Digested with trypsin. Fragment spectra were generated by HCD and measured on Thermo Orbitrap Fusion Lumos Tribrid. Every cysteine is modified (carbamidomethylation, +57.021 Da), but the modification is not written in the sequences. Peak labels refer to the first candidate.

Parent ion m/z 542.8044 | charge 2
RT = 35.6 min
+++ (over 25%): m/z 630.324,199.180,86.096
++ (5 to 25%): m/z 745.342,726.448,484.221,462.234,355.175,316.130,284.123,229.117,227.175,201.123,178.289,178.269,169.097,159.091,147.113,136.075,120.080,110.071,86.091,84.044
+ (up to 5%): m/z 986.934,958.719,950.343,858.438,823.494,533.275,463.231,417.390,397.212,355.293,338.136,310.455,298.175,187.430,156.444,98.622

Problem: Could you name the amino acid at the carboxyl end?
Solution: That is lysine (K).

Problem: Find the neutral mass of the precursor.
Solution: 1083.594 Da; that is (m/z − 1.00728) times 2.

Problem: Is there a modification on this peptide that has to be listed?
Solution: No modifications to list.

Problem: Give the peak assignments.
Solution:
y1 +K 147.113
y3 +WE 462.234
y4 +A 533.275
y5 +P 630.324
y6 +D 745.342
y7 +L 858.438
b2 +LL 227.175
a2 199.180
int PA 169.097
int LD-CO 201.123
int LD 229.117
int DPA 284.123
int WE 316.130
int PAW 355.175
int PAWE 484.221
E-H2O immonium 84.044
L/I immonium 86.096
W immonium 159.091

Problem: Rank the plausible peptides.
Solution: LLLDPAWEK, probability 99%

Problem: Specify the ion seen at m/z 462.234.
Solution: Ion y3 is the peak at m/z 462.234: the last 3 residues (WEK), charge 1+.

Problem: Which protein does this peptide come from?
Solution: Alpha-actinin-1 (ACTN1, P12814), residues 23 to 31 (other genes whose proteins hold it: 3).

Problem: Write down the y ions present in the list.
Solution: y1, y3, y4, y5, y6 and y7.